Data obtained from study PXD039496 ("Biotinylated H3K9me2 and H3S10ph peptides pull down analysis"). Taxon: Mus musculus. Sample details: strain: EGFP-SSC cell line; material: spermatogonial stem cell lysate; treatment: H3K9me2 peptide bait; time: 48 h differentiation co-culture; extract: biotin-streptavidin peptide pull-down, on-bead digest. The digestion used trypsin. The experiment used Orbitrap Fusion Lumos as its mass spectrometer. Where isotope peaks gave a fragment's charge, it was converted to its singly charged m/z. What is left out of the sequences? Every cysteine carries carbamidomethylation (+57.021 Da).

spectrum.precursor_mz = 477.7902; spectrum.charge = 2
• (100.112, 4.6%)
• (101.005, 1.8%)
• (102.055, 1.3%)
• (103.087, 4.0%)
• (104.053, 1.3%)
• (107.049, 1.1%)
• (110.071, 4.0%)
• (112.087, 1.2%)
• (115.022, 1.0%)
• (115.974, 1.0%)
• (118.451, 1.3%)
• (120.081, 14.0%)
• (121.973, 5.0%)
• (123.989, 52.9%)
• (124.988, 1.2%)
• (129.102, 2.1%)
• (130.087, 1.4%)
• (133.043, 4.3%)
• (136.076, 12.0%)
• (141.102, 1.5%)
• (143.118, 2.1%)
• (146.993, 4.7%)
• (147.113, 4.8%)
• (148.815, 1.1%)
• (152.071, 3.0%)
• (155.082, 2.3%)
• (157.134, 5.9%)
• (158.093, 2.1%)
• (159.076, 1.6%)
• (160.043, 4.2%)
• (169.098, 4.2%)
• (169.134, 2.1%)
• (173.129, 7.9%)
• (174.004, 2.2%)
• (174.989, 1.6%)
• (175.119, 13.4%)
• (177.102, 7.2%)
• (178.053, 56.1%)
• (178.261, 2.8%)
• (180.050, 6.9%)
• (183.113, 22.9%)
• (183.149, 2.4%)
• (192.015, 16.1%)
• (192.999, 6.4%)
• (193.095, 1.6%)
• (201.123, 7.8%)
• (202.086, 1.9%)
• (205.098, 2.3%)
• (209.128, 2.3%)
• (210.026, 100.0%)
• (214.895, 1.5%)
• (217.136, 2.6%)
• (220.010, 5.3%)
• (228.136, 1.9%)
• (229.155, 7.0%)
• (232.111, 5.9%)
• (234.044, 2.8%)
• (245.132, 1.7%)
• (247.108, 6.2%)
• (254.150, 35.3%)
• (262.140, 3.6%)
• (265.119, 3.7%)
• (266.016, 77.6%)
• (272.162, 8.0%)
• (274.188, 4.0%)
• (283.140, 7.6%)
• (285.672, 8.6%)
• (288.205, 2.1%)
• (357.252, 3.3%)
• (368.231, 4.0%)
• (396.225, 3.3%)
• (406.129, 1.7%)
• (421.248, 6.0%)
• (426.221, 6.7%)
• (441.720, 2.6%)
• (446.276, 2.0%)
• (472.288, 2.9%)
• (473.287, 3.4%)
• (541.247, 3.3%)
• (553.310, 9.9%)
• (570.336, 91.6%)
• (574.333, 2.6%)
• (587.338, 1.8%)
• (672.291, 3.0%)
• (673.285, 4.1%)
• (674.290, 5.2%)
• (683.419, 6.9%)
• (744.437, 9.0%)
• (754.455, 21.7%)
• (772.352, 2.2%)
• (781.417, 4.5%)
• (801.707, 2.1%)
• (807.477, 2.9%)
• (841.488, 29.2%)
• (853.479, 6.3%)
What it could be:
* ISAIPANIR (prob. 0.99)
PTMs: none
Error: +0.0 ppm
Intensity explained: 34%
Backbone bonds with an ion: 7 of 8
Source protein: Glycylpeptide N-tetradecanoyltransferase 2 (Nmt2, O70311)
Species: Mus musculus
Order taken from the database: A6-N7
Identified fragments: y5 570.336, b3-H2O 254.150, y8 841.488, b2-H2O 183.113, y7 754.455, y1 175.119, y5-NH3 553.310, y5²⁺ 285.672, b3 272.162, a2 173.129, b2 201.123, PAN internal 283.140, y6 683.419, y8²⁺ 421.248, y4 473.287, IPAN internal 396.225, y2 288.205, y1-NH3 158.093, R-NH3 immonium 112.087